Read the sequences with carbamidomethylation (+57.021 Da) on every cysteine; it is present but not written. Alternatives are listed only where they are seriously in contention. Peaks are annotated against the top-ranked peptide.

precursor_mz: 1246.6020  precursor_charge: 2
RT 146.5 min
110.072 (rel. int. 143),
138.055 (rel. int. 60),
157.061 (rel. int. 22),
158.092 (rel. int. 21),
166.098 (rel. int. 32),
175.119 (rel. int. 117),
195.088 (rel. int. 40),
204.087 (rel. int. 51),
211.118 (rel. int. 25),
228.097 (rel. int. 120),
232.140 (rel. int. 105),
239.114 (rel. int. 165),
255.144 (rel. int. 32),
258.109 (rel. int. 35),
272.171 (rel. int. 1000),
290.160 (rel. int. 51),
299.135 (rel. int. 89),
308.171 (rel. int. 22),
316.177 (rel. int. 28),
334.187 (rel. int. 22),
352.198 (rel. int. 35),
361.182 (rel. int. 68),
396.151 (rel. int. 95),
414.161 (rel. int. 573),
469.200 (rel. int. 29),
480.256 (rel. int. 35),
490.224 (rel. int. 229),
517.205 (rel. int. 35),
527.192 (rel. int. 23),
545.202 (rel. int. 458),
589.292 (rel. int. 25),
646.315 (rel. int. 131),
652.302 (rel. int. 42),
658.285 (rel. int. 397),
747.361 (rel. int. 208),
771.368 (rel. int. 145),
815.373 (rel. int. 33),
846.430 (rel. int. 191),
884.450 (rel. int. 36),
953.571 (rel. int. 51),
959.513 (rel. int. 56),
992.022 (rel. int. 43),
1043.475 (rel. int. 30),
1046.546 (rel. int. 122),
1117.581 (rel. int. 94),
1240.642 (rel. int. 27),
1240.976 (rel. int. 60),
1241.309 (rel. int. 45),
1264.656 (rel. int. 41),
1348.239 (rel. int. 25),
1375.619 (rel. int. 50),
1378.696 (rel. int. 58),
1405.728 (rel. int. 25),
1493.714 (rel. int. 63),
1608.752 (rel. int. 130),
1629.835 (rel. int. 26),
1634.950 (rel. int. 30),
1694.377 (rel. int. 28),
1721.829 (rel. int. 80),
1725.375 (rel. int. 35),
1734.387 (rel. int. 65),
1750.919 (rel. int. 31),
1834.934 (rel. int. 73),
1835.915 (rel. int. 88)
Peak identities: [(414.161, "b4"), (545.202, "b5"), (658.285, "b6"), (490.224, "y4"), (747.361, "y7"), (846.430, "y8"), (771.368, "b7"), (646.315, "y6"), (1608.752, "y15"), (1046.546, "y10"), (228.097, "b2"), (175.119, "y1"), (232.140, "y2"), (396.151, "b4-H2O"), (1117.581, "y11"), (299.135, "b3"), (1721.829, "y16"), (361.182, "y3"), (1493.714, "y14"), (1378.696, "y13"), (959.513, "y9"), (1375.619, "b12"), (1264.656, "y12"), (884.450, "b8"), (258.109, "int. AAD"), (517.205, "a5"), (589.292, "y5"), (527.192, "b5-H2O"), (157.061, "b1"), (158.092, "y1-NH3")]
Interpretation: (+27.99)-QAADMILLDDNFASIVTGVEEGR
Confidence in the match: 0.90
Not ruled out: n/a
Mods: formylation on the N-terminus
Calculated mass: 2491.1901 Da
Precursor error: -0.2 ppm
Share of listed intensity explained: 60%

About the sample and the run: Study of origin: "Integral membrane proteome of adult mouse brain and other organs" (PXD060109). This one is from Mus musculus. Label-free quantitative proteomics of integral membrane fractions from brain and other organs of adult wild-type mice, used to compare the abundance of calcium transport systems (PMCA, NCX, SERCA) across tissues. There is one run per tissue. Conditions of this sample: genotype: wild type; material: intestine; extract: integral membrane fraction (carbonate-extracted); time: adult. Digested with trypsin.